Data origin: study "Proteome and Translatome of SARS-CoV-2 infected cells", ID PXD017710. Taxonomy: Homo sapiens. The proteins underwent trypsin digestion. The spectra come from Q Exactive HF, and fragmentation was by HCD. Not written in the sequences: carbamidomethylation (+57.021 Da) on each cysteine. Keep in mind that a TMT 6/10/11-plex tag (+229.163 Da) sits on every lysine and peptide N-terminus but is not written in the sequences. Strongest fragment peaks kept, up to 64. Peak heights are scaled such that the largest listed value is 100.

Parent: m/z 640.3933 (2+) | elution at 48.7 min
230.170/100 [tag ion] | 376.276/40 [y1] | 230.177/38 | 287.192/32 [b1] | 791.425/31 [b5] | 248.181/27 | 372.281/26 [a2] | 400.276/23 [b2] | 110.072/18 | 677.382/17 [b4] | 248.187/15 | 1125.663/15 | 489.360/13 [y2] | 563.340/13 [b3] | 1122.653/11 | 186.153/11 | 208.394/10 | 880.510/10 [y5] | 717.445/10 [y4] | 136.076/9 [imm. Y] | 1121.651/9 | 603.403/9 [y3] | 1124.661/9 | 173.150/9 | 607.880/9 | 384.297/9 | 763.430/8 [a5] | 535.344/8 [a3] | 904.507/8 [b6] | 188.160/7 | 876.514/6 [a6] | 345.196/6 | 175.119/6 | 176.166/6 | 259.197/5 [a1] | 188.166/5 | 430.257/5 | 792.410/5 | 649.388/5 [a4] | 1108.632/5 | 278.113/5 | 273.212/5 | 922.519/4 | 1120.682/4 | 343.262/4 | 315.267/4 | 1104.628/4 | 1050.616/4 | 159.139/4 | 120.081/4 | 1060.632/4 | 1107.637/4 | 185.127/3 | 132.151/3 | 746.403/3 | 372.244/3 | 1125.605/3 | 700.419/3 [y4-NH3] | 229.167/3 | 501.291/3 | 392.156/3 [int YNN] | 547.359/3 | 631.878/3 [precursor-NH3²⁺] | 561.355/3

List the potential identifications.
GIYNNIK 99%

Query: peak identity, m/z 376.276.
Assignment for m/z 376.276: y1, i.e. the last residue (K), charge 1+.

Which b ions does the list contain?
b1, b2, b3, b4, b5 and b6.